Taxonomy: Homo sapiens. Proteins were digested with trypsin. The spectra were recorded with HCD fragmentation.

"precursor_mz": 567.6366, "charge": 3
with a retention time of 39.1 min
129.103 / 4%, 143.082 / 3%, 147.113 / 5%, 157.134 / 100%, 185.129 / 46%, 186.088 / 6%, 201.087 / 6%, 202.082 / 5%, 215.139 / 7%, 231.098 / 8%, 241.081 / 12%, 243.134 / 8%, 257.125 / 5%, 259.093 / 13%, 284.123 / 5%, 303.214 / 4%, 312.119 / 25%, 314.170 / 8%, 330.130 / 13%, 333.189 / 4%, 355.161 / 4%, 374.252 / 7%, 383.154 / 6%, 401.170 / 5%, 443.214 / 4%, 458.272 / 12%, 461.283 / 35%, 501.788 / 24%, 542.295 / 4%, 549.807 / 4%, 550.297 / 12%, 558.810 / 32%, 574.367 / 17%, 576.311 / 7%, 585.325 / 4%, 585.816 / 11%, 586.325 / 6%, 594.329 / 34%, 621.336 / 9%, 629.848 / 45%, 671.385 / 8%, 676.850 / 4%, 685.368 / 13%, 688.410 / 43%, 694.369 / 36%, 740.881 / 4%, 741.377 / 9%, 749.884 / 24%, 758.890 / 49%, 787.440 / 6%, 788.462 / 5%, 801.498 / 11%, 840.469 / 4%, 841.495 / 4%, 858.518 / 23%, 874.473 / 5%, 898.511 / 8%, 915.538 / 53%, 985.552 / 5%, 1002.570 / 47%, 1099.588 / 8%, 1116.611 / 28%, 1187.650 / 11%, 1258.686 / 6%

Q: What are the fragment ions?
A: 147.113 y(1) +K; 303.214 y(2) +R; 374.252 y(3) +A; 461.283 y(4) +S; 574.367 y(5) +L; 688.410 y(6) +N; 801.498 y(7) +L; 858.518 y(8) +G; 915.538 y(9) +G; 458.272 y(9) 2+; 1002.570 y(10) +S; 501.788 y(10) 2+; 1116.611 y(11) +N; 558.810 y(11) 2+; 1187.650 y(12) +A; 594.329 y(12) 2+; 1258.686 y(13) +A; 629.848 y(13) 2+; 694.369 y(14) 2+ +E; 758.890 y(15) 2+ +E; 185.129 b(2) +AL; 314.170 b(3) +E; 443.214 b(4) +E; 129.103 y(1)-H2O; 671.385 y(6)-NH3; 841.495 y(8)-NH3; 898.511 y(9)-NH3; 985.552 y(10)-NH3; 1099.588 y(11)-NH3; 549.807 y(11)-H2O 2+; 550.297 y(11)-NH3 2+; 585.325 y(12)-H2O 2+; 585.816 y(12)-NH3 2+; 621.336 y(13)-NH3 2+; 685.368 y(14)-H2O 2+; 749.884 y(15)-H2O 2+; 157.134 a(2); 143.082 int AA; 186.088 int AN; 201.087 int EA; 202.082 int NS; 215.139 int LE-CO; 231.098 int EE-CO; 241.081 int EE-H2O; 243.134 int LE; 257.125 int AAN; 259.093 int EE; 312.119 int EEA-H2O; 330.130 int EEA; 401.170 int EEAA

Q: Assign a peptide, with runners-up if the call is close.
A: ALEEAANSGGLNLSARK - 0.99

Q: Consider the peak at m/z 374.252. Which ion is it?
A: The m/z 374.252 peak is y(3), meaning the last 3 residues (ARK), charge 1+.

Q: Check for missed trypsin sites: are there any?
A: 1, after R16.

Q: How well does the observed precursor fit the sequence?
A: The computed m/z is 567.6357; the error is therefore +1.6 ppm.